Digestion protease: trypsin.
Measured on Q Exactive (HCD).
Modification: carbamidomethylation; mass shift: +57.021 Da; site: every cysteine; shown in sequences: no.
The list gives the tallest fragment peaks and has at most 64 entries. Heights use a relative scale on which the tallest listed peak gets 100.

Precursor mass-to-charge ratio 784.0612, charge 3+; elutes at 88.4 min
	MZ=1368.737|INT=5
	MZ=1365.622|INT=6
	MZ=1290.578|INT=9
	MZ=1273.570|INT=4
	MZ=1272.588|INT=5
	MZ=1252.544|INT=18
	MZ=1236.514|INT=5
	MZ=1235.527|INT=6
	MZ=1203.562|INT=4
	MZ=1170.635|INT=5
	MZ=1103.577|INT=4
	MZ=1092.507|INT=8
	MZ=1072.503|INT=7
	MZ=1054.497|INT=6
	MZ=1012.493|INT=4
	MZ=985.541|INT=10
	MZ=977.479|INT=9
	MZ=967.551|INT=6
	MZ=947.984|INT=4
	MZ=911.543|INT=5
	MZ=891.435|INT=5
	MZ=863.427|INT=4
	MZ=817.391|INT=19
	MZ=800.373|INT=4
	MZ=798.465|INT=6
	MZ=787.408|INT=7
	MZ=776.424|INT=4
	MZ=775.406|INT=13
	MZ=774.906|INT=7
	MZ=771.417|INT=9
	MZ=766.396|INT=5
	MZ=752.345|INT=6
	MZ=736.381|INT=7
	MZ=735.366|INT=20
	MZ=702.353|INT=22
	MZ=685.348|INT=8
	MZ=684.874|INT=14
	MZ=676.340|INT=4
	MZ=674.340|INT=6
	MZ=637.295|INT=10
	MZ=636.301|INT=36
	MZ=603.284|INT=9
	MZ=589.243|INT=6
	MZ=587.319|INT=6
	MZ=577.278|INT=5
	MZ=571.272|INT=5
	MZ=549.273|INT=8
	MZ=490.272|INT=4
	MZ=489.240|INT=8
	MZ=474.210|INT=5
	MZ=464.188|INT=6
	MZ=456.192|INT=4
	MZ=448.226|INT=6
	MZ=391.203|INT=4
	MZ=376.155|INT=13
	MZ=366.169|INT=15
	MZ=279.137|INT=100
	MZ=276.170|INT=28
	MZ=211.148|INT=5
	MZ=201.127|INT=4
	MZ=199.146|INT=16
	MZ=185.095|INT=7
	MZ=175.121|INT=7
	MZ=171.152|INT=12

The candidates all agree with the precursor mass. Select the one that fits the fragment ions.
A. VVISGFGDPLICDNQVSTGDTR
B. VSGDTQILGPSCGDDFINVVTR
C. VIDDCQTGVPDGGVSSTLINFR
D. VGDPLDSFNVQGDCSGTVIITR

VVISGFGDPLICDNQVSTGDTR, choice A. b and y ions matched: 14 for A, 3 for B, 1 for C and 2 for D.

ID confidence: 99%
What each peak is:
636.301: y6+
276.170: y2+
735.366: y7+
1252.544: y11+
199.146: b2+
775.406: b8+
171.152: a2+
985.541: b10+
977.479: y9+
489.240: y9++
1092.507: y10+
549.273: y5+
175.121: y1+
1235.527: y11-NH3+
448.226: y4+
967.551: b10-H2O+
1365.622: y12+
391.203: y3+
863.427: y8+